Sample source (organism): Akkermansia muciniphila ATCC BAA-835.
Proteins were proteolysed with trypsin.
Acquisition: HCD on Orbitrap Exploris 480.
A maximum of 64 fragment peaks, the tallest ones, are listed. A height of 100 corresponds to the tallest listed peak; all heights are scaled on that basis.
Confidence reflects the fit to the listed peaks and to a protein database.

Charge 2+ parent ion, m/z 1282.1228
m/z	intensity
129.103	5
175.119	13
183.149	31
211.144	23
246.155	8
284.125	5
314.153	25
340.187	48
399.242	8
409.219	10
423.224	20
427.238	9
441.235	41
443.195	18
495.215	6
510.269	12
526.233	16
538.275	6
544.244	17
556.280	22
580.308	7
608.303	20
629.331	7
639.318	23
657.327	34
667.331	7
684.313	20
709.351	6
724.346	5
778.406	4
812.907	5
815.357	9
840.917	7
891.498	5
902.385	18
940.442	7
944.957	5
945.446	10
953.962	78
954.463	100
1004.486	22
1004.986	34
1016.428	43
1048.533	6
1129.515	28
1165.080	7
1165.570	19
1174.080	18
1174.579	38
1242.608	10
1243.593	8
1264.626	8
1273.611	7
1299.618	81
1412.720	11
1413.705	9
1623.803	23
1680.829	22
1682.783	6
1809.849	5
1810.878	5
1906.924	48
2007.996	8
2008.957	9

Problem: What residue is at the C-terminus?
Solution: R, arginine.

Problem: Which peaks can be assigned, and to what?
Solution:
175.12,y1 +R
246.16,y2 +A
409.22,y3 +Y
510.27,y4 +T
684.31,y5 +C[Propionamide]
815.36,y6 +M
902.39,y7 +S
1016.43,y8 +N
1129.52,y9 +I
1242.61,y10 +L
1299.62,y11 +G
1412.72,y12 +I
1623.80,y14 +PN
1680.83,y15 +G
840.92,y15++
1809.85,y16 +E
1906.92,y17 +P
953.96,y17++
1004.49,y18++ +T
1174.08,y21++ +PIE
314.15,b3 +ICP
427.24,b4 +I
556.28,b5 +E
657.33,b6 +T
940.44,b9 +PEG
1264.63,b12 +PNI
944.96,y17-H2O++
945.45,y17-NH3++
1165.08,y21-H2O++
1165.57,y21-NH3++
538.28,b5-H2O
639.32,b6-H2O
399.24,a4
629.33,a6
1273.61,precursor-NH3++
183.15,int(PI-CO)
211.14,int(PI)
284.13,int(PEG)
340.19,int(PIE)
441.24,int(PIET)
443.20,int(CPIE)
608.30,int(PEGPNI)
667.33,int(PIETPE)
954.46,y17++ iso1
1004.99,y18++ iso1
1174.58,y21++ iso1

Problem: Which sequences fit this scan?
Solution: ICPIETPEGPNIGLINSMC[Propionamide]TYAR (90%)